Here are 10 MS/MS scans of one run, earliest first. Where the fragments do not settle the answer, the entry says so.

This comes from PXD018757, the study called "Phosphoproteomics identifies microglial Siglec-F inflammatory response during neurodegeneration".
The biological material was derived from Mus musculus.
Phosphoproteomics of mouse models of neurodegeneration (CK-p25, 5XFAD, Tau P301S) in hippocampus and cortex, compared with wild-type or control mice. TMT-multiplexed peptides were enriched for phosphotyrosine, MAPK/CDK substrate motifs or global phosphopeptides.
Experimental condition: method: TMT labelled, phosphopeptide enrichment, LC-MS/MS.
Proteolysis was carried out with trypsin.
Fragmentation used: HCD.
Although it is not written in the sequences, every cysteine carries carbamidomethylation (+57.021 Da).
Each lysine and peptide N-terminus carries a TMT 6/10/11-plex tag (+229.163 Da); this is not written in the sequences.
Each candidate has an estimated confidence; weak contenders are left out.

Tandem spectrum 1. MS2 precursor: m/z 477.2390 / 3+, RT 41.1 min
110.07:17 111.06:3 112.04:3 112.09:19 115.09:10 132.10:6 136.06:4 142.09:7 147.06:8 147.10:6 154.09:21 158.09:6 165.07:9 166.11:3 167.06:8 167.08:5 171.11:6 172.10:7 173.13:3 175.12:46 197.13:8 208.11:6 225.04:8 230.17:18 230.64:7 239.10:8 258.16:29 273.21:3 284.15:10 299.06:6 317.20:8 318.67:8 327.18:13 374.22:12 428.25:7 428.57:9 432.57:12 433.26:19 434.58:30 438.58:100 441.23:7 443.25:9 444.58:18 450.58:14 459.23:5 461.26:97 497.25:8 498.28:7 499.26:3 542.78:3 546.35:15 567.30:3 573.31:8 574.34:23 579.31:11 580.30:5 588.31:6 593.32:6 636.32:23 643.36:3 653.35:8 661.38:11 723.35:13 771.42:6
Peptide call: SGSISSS(+79.97)PSRR, medium, 80%; alternatively SGSISS(+79.97)SPSRR, very low, 15%
Organism: Mus musculus
Fragment annotation (top candidate): 112.09 imm R-NH3; 158.09 y1-NH3; 166.11 y2++; 175.12 y1; 230.17 cleaved tag; 258.16 y4++; 317.20 b1; 374.22 b2; 433.26 a3; 443.25 b3-H2O; 444.58 precursor-H3PO4+++; 461.26 b3; 498.28 y4-NH3; 546.35 a4; 574.34 b4; 579.31 b10-H3PO4++; 643.36 b5-H2O; 661.38 b5

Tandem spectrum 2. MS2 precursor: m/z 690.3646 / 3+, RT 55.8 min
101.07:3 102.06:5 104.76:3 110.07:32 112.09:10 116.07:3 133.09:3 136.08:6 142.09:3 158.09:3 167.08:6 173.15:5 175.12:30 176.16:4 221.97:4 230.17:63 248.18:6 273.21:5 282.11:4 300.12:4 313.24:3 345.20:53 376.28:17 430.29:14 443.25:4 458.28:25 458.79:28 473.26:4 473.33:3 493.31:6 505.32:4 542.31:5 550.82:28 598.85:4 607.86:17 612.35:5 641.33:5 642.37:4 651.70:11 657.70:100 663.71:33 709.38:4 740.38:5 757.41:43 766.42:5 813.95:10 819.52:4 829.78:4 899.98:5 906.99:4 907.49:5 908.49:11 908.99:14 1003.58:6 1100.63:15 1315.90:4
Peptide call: DIPSDTQS(+79.97)PVSTKR, fairly high, 95%
Modifications: phosphorylation on S8
Bond coverage: 6 of 13
Organism: Mus musculus
Order not shown by the fragments: P3-S4, D5-S8, V10-K13
Fragment annotation: 101.07 imm Q; 112.09 imm R-NH3; 158.09 y1-NH3; 175.12 y1; 230.17 cleaved tag; 282.11 int PSD-H2O; 300.12 int PSD; 345.20 b1; 430.29 a2; 458.28 b2; 458.79 y6++; 493.31 y7-H3PO4++; 607.86 y9-H3PO4++; 642.37 b4; 657.70 precursor-H3PO4+++; 813.95 y13-H3PO4++; 819.52 y5

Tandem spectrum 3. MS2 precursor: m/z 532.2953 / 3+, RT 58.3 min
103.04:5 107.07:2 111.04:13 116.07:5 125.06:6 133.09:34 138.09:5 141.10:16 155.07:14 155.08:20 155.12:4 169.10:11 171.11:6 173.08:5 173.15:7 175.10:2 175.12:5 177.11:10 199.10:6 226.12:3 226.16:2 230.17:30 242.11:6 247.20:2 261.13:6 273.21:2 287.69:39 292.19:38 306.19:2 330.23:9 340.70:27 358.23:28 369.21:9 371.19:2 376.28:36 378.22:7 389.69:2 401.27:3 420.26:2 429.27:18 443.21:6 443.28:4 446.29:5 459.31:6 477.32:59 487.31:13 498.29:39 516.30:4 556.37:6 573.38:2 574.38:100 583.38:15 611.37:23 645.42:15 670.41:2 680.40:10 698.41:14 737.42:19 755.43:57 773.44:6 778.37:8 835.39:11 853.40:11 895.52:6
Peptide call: QAS(+79.97)ISGPAPTK, fairly high, 95%
Modifications: phosphorylation on S3
Bond coverage: 7 of 10
Organism: Mus musculus
Order not shown by the fragments: S3-G6
Fragment annotation: 141.10 int PA-CO; 155.08 int GP; 169.10 int PA; 226.12 int GPA; 230.17 cleaved tag; 242.11 int SGP; 287.69 y3++; 330.23 a1; 358.23 b1; 376.28 y1; 401.27 a2; 429.27 b2; 459.31 y2-H2O; 477.32 y2; 498.29 b3-H3PO4; 556.37 y3-H2O; 574.38 y3; 611.37 b4-H3PO4; 645.42 y4; 698.41 b5-H3PO4; 755.43 b6-H3PO4; 778.37 b5-H2O; 835.39 b6-H2O; 853.40 b6

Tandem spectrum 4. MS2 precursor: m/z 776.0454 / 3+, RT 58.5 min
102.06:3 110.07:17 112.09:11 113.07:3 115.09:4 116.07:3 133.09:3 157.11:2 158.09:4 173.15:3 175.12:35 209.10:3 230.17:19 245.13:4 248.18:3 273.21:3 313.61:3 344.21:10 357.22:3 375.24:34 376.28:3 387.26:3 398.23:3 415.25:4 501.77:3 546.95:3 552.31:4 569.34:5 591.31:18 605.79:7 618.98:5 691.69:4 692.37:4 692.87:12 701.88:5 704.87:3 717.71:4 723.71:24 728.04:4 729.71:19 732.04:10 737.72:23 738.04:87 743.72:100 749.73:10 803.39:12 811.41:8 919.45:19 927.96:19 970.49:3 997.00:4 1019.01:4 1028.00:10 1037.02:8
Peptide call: NAHSRLES(+79.97)YRPDTDLSR, low, 60%; alternatively NAHS(+79.97)RLESYRPDTDLSR, very low, 25%; alternatively NAHSRLESY(+79.97)RPDTDLSR, very low, 15%
Organism: Mus musculus
Fragment annotation (top candidate): 102.06 imm E; 110.07 imm H; 112.09 imm R-NH3; 157.11 y1-H2O; 158.09 y1-NH3; 175.12 y1; 230.17 cleaved tag; 245.13 y2-NH3; 344.21 b1; 357.22 y3-H2O; 375.24 y3; 387.26 a2; 398.23 b5++; 415.25 b2; 552.31 b3; 591.31 y5; 803.39 y7

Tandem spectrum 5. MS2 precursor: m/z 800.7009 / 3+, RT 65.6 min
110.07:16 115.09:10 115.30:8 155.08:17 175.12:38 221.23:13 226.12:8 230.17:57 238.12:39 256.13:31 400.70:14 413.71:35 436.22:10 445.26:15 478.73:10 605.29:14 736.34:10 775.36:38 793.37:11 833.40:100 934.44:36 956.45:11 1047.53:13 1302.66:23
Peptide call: SQCTS(+79.97)PQPGTITPSASGCVR, medium, 65%; alternatively SQCT(+79.97)SPQPGTITPSASGCVR, very low, 15%; alternatively SQCTSPQPGT(+79.97)ITPSASGCVR, very low, 5%
Organism: Mus musculus
Fragment annotation (top candidate): 155.08 int PG; 175.12 y1; 226.12 int PQ; 230.17 cleaved tag; 238.12 int PGT-H2O; 256.13 int PGT; 445.26 b2; 605.29 b3; 736.34 y7; 775.36 b5-H3PO4; 833.40 y8; 934.44 y9; 1047.53 y10; 1302.66 y13

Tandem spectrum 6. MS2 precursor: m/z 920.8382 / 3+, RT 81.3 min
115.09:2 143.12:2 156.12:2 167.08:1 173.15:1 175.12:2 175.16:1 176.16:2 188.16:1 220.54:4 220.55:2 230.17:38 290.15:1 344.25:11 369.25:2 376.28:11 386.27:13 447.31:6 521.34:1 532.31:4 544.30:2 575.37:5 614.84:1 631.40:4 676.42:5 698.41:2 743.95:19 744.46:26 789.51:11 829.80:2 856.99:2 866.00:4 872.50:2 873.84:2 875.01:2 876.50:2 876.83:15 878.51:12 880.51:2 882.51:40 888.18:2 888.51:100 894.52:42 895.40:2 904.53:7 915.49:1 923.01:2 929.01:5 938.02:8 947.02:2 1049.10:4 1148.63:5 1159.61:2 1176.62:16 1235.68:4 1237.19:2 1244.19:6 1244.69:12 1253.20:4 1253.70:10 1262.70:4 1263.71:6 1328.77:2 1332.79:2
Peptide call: RYPSSISSS(+79.97)PQKDLTQAK, low, 50%; alternatively RYPS(+79.97)SISSSPQKDLTQAK, very low, 15%; alternatively RYPSS(+79.97)ISSSPQKDLTQAK, very low, 15%; alternatively RYPSSIS(+79.97)SSPQKDLTQAK, very low, 10%
Fragment annotation (top candidate): 230.17 cleaved tag; 376.28 y1; 386.27 b1; 447.31 y2; 521.34 a2; 532.31 b2-NH3; 575.37 y3; 631.40 y7++; 676.42 y4; 698.41 int PQKD; 743.95 y9++; 744.46 y9++ 13C; 789.51 y5; 888.18 precursor-H3PO4+++; 904.53 y6; 1176.62 b9-H3PO4

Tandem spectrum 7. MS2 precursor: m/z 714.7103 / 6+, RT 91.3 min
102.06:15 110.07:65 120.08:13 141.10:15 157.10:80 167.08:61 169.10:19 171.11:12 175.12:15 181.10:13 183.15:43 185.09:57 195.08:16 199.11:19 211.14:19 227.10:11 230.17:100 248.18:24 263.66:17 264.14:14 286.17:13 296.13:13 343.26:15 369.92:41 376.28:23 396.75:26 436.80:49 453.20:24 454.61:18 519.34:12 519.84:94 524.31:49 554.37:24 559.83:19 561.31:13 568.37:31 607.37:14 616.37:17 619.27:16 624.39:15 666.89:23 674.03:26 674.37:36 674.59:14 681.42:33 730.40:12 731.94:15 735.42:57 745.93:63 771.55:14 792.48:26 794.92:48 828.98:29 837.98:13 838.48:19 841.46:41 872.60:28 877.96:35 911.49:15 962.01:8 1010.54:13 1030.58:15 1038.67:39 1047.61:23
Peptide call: IAKTPS(+79.97)PPEEPSPLPS(+79.97)PTASPNHTLAPASPAPVRPR, very low, 30%; alternatively IAKTPS(+79.97)PPEEPSPLPSPTAS(+79.97)PNHTLAPASPAPVRPR, very low, 25%; alternatively IAKTPS(+79.97)PPEEPS(+79.97)PLPSPTASPNHTLAPASPAPVRPR, very low, 25%; alternatively IAKTPS(+79.97)PPEEPSPLPSPT(+79.97)ASPNHTLAPASPAPVRPR, very low, 5%
Fragment annotation (top candidate): 102.06 imm E; 110.07 imm H; 141.10 int AP-CO; 157.10 int PS-CO; 167.08 int PS-H2O; 169.10 int AP; 171.11 int TP-CO; 175.12 y1; 181.10 int TP-H2O; 183.15 int PL-CO; 185.09 int PS; 199.11 int TP; 211.14 int PL; 227.10 int PE; 230.17 cleaved tag; 286.17 int TLA; 343.26 b1; 396.75 y7++; 436.80 b4++; 453.20 int PPEE; 519.84 b6-H3PO4++; 524.31 y10++; 559.83 y11++; 568.37 b7-H3PO4++; 607.37 y5-NH3; 616.37 y12++; 624.39 y5; 666.89 y13++; 681.42 b9-H3PO4++; 730.40 b9++; 735.42 y14++; 745.93 b10-H3PO4++; 771.55 b3; 792.48 y7; 794.92 b10++; 837.98 b12-H3PO4++; 838.48 b12-H3PO4++ 13C; 872.60 b4; 877.96 b12-H2O++; 911.49 y18-NH3++; 962.01 y19-NH3++; 1010.54 y20-NH3++; 1030.58 y10-NH3; 1038.67 b6-H3PO4; 1047.61 y10

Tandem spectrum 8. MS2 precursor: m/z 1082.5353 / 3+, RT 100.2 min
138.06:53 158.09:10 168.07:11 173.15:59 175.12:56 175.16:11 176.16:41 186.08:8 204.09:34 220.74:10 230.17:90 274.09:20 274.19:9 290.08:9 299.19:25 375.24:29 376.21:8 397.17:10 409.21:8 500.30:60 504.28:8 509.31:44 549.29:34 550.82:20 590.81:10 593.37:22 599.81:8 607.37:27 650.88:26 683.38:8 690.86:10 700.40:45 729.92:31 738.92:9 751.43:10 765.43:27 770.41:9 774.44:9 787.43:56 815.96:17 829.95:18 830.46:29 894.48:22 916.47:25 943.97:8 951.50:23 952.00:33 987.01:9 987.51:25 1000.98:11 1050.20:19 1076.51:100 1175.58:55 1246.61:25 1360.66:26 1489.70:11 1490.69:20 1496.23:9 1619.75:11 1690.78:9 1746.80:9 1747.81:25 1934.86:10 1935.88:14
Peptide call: S(+79.97)VKEDTLSTGAEENAVCESPVETVR, high, 99%
Modifications: phosphorylation on S1
Bond coverage: 16 of 24
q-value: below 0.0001
Organism: Mus musculus
Order not shown by the fragments: V2-D5, L7-T9, G10-E12, P20-V21
Fragment annotation: 158.09 y1-NH3; 175.12 y1; 230.17 cleaved tag; 274.19 y2; 290.08 int CE; 375.24 y3; 397.17 b1; 500.30 b5-H3PO4++; 504.28 y4; 549.29 b5++; 550.82 b6-H3PO4++; 590.81 b6-H2O++; 599.81 b6++; 607.37 b7-H3PO4++; 650.88 b8-H3PO4++; 690.86 b8-H2O++; 700.40 y6; 729.92 b10-H3PO4++; 765.43 b11-H3PO4++; 770.41 y7-NH3; 787.43 y7; 829.95 b12-H3PO4++; 830.46 b12-H3PO4++ 13C; 894.48 b13-H3PO4++; 916.47 y8; 951.50 b14-H3PO4++; 952.00 b14-H3PO4++ 13C; 987.01 b15-H3PO4++; 1076.51 y9; 1175.58 y10; 1246.61 y11; 1360.66 y12; 1489.70 y13; 1746.80 y16

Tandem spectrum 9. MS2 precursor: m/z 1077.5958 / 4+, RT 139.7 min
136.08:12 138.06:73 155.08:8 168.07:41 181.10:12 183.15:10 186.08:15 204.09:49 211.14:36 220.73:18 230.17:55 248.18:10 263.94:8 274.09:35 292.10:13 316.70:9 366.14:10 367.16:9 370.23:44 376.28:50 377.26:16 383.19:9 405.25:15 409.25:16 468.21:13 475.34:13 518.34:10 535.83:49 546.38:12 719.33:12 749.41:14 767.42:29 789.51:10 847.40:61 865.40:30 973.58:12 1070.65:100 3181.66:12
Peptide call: AS(+79.97)PATQPPPLLPPSTPGPDATVVGSAPTPLLPPSATAAVK, low, 60%
Fragment annotation: 155.08 int PG; 183.15 int PL-CO; 211.14 int PL; 230.17 cleaved tag; 367.16 int PGPD; 370.23 b2-H3PO4; 376.28 y1; 383.19 int PPST; 405.25 int PPPL; 409.25 int PTPL; 468.21 b2; 475.34 y2; 518.34 int PPPLL; 535.83 y9++; 546.38 y3; 719.33 b5-H2O; 767.42 b6-H3PO4; 789.51 y6; 847.40 b6-H2O; 865.40 b6; 973.58 y8; 1070.65 y9

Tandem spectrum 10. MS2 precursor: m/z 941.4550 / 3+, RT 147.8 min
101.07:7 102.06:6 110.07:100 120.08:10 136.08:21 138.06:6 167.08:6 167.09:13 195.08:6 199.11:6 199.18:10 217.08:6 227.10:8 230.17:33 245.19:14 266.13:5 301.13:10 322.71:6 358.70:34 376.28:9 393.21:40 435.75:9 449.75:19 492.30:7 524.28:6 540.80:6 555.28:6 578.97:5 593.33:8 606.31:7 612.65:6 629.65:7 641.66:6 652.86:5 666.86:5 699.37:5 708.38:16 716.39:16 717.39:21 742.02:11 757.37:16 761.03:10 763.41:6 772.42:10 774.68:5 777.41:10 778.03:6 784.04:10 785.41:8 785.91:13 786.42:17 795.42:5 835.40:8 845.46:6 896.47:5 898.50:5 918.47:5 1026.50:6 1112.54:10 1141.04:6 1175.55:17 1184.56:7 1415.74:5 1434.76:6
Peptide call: SRQDS(+79.97)ILSSFTHYTSEGDGSLLL, fairly high, 90%
Modifications: phosphorylation on S5
Bond coverage: 3 of 22
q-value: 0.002
Organism: Mus musculus
Order not shown by the fragments: S1-D4, S5-L7, S8-L21
Fragment annotation: 101.07 imm Q; 102.06 imm E; 110.07 imm H; 120.08 imm F; 136.08 imm Y; 217.08 int SE; 230.17 cleaved tag; 245.19 y2; 301.13 int HY; 358.70 b4++; 393.21 b5-H3PO4++; 449.75 b6-H3PO4++; 555.28 b7++; 593.33 b9-H3PO4++; 666.86 b10-H3PO4++; 699.37 b4-NH3; 716.39 b4; 717.39 b11-H3PO4++; 757.37 b11-H2O++; 785.41 b5-H3PO4; 785.91 b12-H3PO4++; 786.42 b12-H3PO4++ 13C; 898.50 b6-H3PO4